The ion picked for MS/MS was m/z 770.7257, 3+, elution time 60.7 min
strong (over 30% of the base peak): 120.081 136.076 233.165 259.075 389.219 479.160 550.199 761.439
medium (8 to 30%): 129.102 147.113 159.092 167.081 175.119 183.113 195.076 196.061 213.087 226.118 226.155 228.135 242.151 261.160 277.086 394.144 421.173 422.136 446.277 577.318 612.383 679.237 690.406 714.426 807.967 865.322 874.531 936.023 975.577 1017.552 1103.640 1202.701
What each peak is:
147.113  y1+ +K
446.277  y3+ +WL
577.318  y4+ +M
690.406  y5+ +L
761.439  y6+ +A
874.531  y7+ +L
975.577  y8+ +T
1103.640  y10+ +GA
1202.701  y11+ +V
714.426  y13++ +PK
936.023  y17++
1017.552  y18++ +Y
277.086  b2+ +EM[Oxidation]
129.102  y1-H2O+
213.087  b2-CH4SO+
259.075  b2-H2O+
422.136  b3-H2O+
479.160  b4-H2O+
550.199  b5-H2O+
679.237  b6-H2O+
865.322  b7-H2O+
226.155  internal PK
228.135  internal VGA
421.173  internal YGAE
136.076  immonium Y
159.092  immonium W
Ranked matches: {"EM[Oxidation]YGAEWPKVGATLALMWLK": "99%"}
Explained intensity: 62%
Bonds covered: 12 of 19
From protein: Glycolipid transfer protein (GLTP, Q9NZD2)
Location: 79-98
Neutral mass: 2309.155 Da

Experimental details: The sample originates from Homo sapiens. Cleavage enzyme: trypsin. Fragmentation method: HCD.